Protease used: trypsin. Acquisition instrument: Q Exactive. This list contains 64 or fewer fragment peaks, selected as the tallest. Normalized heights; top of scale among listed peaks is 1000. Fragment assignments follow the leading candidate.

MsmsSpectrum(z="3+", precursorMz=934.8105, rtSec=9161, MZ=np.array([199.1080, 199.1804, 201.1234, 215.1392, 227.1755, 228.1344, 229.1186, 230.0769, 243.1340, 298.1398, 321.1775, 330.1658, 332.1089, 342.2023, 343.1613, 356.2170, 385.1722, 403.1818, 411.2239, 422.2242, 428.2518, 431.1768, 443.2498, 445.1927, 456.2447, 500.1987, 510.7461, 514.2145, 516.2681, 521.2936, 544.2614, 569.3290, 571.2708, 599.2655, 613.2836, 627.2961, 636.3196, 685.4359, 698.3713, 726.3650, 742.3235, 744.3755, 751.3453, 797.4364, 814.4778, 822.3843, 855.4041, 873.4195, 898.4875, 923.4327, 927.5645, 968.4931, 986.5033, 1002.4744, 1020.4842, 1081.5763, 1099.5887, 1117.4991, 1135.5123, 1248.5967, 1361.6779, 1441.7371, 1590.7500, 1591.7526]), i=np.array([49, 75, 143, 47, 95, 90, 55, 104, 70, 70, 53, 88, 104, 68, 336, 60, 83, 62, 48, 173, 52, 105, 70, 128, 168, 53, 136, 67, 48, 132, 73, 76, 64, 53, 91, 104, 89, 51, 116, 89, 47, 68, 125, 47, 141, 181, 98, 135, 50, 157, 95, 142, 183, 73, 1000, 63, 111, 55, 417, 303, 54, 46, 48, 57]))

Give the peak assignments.
1020.4842 = y10 | 1135.5123 = y11 | 343.1613 = IND internal | 1248.5967 = y12 | 986.5033 = b9 | 822.3843 = y8 | 422.2242 = y4 | 456.2447 = IIND internal | 923.4327 = y9 | 201.1234 = b2 | 968.4931 = b9-18 | 510.7461 = y10^2+ | 873.4195 = b8 | 521.2936 = y5 | 445.1927 = b4 | 751.3453 = y7 | 1099.5887 = b10 | 431.1768 = SEDV internal | 230.0769 = ND internal | 627.2961 = b6-18 | 332.1089 = SED internal | 855.4041 = b8-18 | 227.1755 = LI internal | 228.1344 = IN internal | 726.3650 = b7-18 | 636.3196 = y6 | 330.1658 = b3 | 385.1722 = DPTA internal | 199.1804 = LI-28 internal | 544.2614 = b5 | 1002.4744 = y10-18 | 443.2498 = TVEL internal | 243.1340 = EL internal | 342.2023 = VEL internal | 744.3755 = b7 | 1081.5763 = b10-18 | 403.1818 = y8-17^2+ | 356.2170 = ELI internal | 1591.7526 = y15 isotope | 1117.4991 = y11-18 | 229.1186 = VE internal | 1361.6779 = y13 | 599.2655 = PTADDV internal | 500.1987 = PTADD internal | 321.1775 = y3 | 199.1080 = PT internal | 516.2681 = a5 | 1590.7500 = y15 | 215.1392 = EL-28 internal | 1441.7371 = b13

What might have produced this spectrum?
ISEDVTVELIINDILDPTADDVTSSK - 0.99

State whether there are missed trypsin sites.
No, none.